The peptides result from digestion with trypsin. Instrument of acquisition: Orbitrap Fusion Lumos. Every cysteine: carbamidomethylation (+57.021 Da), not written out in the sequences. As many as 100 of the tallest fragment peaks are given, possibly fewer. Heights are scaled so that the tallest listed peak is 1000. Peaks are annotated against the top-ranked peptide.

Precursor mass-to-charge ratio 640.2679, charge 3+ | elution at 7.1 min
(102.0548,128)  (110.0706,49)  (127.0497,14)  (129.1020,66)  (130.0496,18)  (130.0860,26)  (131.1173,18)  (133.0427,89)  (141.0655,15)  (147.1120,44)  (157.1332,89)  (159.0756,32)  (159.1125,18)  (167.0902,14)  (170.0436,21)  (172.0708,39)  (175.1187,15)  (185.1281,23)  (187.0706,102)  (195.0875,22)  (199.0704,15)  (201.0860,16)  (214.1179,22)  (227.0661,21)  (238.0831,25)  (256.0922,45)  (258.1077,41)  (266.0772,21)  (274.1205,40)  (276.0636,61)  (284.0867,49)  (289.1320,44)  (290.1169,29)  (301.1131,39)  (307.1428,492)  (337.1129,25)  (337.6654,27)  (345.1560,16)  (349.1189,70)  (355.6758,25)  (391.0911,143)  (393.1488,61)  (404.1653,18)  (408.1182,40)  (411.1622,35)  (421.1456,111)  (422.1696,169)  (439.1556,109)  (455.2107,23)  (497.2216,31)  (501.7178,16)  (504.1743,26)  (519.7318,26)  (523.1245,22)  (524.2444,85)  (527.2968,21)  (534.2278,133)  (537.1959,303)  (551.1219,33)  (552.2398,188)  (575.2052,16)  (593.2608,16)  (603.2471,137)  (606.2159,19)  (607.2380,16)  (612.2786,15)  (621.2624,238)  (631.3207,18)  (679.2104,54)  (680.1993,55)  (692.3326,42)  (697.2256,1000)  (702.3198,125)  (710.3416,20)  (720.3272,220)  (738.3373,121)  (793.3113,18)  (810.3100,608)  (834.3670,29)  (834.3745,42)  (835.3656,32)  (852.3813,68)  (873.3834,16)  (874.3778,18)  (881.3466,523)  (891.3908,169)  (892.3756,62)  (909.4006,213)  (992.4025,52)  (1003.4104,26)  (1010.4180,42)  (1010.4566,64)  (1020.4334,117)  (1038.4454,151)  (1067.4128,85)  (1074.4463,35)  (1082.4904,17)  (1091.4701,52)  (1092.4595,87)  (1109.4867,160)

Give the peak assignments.
147.1120 is y1, 307.1428 is y2, 422.1696 is y3, 537.1959 is y4, 697.2256 is y5, 349.1189 is y5++, 810.3100 is y6, 881.3466 is y7, 1067.4128 is y9, 439.1556 is b4, 552.2398 is b5, 738.3373 is b7, 852.3813 is b8, 909.4006 is b9, 1038.4454 is b10, 519.7318 is b10++, 1109.4867 is b11, 129.1020 is y1-H2O, 130.0860 is y1-NH3, 289.1320 is y2-H2O, 290.1169 is y2-NH3, 679.2104 is y5-H2O, 680.1993 is y5-NH3, 227.0661 is b2-H2O, 284.0867 is b3-H2O, 421.1456 is b4-H2O, 534.2278 is b5-H2O, 621.2624 is b6-H2O, 720.3272 is b7-H2O, 834.3745 is b8-H2O, 891.3908 is b9-H2O, 892.3756 is b9-NH3, 1020.4334 is b10-H2O, 1091.4701 is b11-H2O, 1092.4595 is b11-NH3, 102.0548 is a1, 411.1622 is a4, 524.2444 is a5, 710.3416 is a7, 1010.4566 is a10, 157.1332 is internal AL-CO, 159.0756 is internal GE-CO, 172.0708 is internal NG, 185.1281 is internal AL, 187.0706 is internal GE, 195.0875 is internal GH, 201.0860 is internal EA, 214.1179 is internal VN, 258.1077 is internal GEA, 274.1205 is internal LC, 276.0636 is internal CD, 301.1131 is internal NGE, 345.1560 is internal ALC, 391.0911 is internal CDD, 504.1743 is internal LCDD, 551.1219 is internal CDDC, 110.0706 is imm H, 133.0427 is imm C(cam)

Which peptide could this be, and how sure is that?
EDGHLSVNGEALCDDCK
Posterior probability: 99%